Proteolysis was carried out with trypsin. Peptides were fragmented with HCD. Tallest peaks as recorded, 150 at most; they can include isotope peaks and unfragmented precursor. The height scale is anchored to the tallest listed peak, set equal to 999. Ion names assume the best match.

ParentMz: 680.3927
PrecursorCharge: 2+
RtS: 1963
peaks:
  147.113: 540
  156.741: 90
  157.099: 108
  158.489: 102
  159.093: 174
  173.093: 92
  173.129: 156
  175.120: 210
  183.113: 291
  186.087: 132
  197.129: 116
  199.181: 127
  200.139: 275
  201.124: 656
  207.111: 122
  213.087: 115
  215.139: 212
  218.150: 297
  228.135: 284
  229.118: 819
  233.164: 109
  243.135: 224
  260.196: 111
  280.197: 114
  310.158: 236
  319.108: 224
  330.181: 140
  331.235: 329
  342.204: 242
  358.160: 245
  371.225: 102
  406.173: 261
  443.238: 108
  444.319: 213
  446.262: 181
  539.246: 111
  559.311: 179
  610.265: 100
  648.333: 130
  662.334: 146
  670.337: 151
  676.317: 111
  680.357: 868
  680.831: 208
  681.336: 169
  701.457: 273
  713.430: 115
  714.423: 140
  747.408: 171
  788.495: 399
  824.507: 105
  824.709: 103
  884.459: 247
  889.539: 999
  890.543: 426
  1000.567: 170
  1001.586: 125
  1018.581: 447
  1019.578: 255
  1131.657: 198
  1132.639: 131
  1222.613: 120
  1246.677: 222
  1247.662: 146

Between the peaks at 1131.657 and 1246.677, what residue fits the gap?
With a residue mass of 115.027, aspartate (D) matches the gap of 115.020.

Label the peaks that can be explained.
  147.113 y1
  218.150 y2
  331.235 y3
  444.319 y4
  701.457 y7
  788.495 y8
  889.539 y9
  1018.581 y10
  1131.657 y11
  1246.677 y12
  229.118 b2
  342.204 b3
  200.139 y2-H2O
  1000.567 y10-H2O
  201.124 a2
  215.139 LE-CO internal
  243.135 LE internal
  358.160 DLE internal
  890.543 y9 13C
  1019.578 y10 13C

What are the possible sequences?
IDLETSGSLIIAK (prob. 99%)

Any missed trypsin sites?
No.